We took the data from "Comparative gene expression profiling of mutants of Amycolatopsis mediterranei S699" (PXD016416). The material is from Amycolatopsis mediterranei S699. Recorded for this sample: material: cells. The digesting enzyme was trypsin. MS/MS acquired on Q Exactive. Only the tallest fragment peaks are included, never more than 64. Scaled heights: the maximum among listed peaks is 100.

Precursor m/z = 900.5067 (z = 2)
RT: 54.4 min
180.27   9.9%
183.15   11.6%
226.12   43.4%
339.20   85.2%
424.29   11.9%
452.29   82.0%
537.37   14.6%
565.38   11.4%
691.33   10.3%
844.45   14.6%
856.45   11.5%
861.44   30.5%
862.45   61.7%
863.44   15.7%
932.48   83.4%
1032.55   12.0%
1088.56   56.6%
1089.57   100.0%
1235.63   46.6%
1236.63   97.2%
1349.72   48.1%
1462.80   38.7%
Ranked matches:
#1 IPQLLFGVAGLSAAETGR, probability 90%
Formula: C81H134N22O24
Bonds covered: 7 of 17
Protein match: Aldo/keto reductase (RAM_25335, A0A9R0UAD8)
Taxon: Amycolatopsis mediterranei
Residues the ladder does not order: I1-Q3, G7-V8, G10-L11, S12-R18
Matched peaks: 691.33: y7, 861.44: y9, 932.48: y10, 1088.56: y12, 1235.63: y13, 339.20: b3, 452.29: b4, 565.38: b5, 183.15: a2, 424.29: a4, 537.37: a5, 226.12: internal-PQ